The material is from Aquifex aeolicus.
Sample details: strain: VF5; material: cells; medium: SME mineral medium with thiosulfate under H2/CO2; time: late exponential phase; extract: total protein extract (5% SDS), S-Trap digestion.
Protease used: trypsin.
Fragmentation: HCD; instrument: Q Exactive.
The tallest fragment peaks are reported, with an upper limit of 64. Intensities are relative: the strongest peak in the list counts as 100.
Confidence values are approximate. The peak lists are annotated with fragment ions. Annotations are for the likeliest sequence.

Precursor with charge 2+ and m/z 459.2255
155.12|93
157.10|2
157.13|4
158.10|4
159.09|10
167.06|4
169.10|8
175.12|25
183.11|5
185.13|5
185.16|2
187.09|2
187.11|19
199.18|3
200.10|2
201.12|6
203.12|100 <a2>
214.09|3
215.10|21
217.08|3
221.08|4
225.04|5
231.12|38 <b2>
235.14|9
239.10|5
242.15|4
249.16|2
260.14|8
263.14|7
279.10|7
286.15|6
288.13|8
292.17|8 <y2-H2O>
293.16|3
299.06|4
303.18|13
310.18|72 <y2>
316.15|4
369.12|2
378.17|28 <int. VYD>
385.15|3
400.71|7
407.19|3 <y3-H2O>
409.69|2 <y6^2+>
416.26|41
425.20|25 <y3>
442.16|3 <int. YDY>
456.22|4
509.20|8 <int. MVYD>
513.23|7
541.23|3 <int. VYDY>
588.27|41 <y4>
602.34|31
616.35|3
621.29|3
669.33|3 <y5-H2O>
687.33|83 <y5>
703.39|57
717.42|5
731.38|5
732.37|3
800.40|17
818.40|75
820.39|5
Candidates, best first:
* VMVYDYK [99%]
Chemical formula: C43H64N8O12S | Calculated monoisotopic mass: 916.4364 Da | Error: +0.0 ppm | Intensity explained: 42% | Bond coverage: 5 of 6 | Protein match: 3-dehydroquinate synthase homolog (aq_1922, O67751) | Residues: 242-248 | Organism: Aquifex aeolicus | Measured neutral mass: 916.436 Da
Probably mixed in: VDTWIQR (2+, m/z 459.25): 175.12 y1, 215.10 b2, 303.18 y2, 316.15 b3, 416.26 y3, 602.34 y4, 703.39 y5